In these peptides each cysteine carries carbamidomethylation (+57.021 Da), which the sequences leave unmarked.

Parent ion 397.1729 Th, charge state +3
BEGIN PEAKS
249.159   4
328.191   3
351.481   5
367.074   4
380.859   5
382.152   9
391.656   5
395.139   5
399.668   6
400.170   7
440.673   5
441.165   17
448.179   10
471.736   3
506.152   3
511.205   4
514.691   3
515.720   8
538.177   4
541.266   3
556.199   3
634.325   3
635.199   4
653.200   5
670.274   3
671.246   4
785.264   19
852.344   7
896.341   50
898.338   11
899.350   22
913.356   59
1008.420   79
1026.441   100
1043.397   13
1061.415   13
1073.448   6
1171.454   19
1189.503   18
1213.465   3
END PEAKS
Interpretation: YLDQMEDLY (75%); none of these (25%)
Measured neutral mass: 1188.497 Da
What each peak is: 249.16 -> a2 | 670.27 -> y5 | 896.34 -> y7-NH3 | 913.36 -> y7 | 1008.42 -> b8 | 1026.44 -> y8 | 1189.50 -> precursor

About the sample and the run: Sample origin: Homo sapiens. Digest: trypsin. The instrument used was Q Exactive. The software merged each recognised isotope cluster into one peak at charge 1.